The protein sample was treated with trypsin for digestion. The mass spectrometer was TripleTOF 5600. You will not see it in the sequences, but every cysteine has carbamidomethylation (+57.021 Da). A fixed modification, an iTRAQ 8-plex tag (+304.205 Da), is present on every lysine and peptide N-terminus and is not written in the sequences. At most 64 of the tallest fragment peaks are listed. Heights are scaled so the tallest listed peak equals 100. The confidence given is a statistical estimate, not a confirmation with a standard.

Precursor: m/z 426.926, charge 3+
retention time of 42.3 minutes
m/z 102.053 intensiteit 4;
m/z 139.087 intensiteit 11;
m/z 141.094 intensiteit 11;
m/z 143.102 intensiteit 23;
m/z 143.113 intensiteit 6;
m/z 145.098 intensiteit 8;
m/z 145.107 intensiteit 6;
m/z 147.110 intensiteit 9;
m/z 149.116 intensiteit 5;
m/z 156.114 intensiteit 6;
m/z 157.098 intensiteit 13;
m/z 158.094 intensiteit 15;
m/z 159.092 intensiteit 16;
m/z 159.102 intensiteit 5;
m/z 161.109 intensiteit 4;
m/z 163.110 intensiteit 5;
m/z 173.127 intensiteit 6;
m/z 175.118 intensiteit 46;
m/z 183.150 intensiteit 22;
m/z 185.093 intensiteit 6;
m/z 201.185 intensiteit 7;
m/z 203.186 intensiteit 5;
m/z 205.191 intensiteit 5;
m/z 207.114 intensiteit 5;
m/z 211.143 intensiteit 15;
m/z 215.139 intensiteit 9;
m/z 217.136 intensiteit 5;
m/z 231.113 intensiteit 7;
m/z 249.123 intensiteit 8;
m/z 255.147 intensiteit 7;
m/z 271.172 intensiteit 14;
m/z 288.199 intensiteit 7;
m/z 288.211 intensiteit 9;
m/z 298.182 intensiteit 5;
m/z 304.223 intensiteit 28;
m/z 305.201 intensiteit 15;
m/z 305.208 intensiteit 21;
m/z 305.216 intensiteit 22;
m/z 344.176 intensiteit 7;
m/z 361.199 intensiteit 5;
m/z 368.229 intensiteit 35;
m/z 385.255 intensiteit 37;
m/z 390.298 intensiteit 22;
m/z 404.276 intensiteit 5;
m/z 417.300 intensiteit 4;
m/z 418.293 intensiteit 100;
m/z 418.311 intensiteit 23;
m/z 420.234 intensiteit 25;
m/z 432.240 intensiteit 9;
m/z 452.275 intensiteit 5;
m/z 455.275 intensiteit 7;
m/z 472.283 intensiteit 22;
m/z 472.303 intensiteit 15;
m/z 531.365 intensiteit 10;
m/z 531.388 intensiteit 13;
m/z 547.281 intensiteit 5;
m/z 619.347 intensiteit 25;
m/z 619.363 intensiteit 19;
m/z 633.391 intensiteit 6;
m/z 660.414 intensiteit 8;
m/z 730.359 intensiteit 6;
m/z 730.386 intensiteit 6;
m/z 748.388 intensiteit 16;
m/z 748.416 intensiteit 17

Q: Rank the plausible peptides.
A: {"LIEFSPLR": "secure"}

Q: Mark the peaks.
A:
102.053 → immonium E
158.094 → y1-17
175.118 → y1
211.143 → int(PL)
271.172 → y2-17
288.199 → y2
305.208 → cleaved tag
368.229 → y3-17
385.255 → y3
390.298 → a1
418.293 → b1
472.283 → y4
531.388 → b2
619.363 → y5
660.414 → b3
730.386 → y6-18
748.388 → y6

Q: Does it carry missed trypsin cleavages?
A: There are none.